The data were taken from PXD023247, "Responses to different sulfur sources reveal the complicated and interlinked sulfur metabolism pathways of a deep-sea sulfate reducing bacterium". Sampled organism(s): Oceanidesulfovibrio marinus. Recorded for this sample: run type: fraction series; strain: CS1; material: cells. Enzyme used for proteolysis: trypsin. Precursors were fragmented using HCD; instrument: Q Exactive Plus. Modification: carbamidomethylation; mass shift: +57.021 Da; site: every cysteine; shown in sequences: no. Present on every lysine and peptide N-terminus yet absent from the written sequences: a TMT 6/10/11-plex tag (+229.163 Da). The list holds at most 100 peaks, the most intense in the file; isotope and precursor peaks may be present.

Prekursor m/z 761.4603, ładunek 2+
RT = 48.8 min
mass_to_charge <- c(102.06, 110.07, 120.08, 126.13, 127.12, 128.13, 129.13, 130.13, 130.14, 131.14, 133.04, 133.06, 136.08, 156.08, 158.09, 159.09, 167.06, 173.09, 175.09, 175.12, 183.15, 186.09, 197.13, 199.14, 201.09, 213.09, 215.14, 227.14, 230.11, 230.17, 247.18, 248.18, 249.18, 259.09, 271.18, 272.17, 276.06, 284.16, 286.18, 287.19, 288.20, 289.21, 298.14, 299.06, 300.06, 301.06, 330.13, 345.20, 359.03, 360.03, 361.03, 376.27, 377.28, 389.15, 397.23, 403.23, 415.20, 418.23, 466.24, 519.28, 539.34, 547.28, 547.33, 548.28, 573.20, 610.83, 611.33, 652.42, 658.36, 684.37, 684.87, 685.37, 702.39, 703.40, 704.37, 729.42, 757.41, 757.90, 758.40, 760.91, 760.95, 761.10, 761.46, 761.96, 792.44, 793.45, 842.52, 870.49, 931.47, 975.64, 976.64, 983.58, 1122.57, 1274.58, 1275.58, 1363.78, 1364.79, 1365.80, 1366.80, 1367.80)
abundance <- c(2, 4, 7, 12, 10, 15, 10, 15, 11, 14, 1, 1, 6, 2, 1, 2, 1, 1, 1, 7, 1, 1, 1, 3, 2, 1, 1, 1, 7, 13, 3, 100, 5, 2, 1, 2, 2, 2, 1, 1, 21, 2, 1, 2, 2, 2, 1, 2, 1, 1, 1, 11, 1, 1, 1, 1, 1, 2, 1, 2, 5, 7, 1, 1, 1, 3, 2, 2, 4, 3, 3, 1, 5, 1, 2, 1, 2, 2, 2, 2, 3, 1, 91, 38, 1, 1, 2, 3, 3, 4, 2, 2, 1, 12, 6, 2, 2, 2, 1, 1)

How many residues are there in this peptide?
The peptide is 9 residues long.

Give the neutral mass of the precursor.
Computed: 1520.906 Da. Method: (m/z − 1.00728) × 2.

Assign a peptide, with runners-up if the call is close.
GMEPLLIYK (99%)

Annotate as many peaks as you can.
immonium E 102.06; reporter 126.13; reporter 127.12; reporter 128.13; reporter 129.13; reporter 130.13; reporter 130.14; reporter 131.14; immonium Y 136.08; whole tag 230.17; b1+ 287.19; y1+ 376.27; y1+ isotope 377.28; b2+ 418.23; a3+ 519.28; y2+ 539.34; b3+ 547.28; b3+ isotope 548.28; y3+ 652.42; a5+ 729.42; b5+ 757.41; parent++ 761.46; parent++ isotope 761.96; b6+ 870.49; y6+ 975.64; y6+ isotope 976.64; b7+ 983.58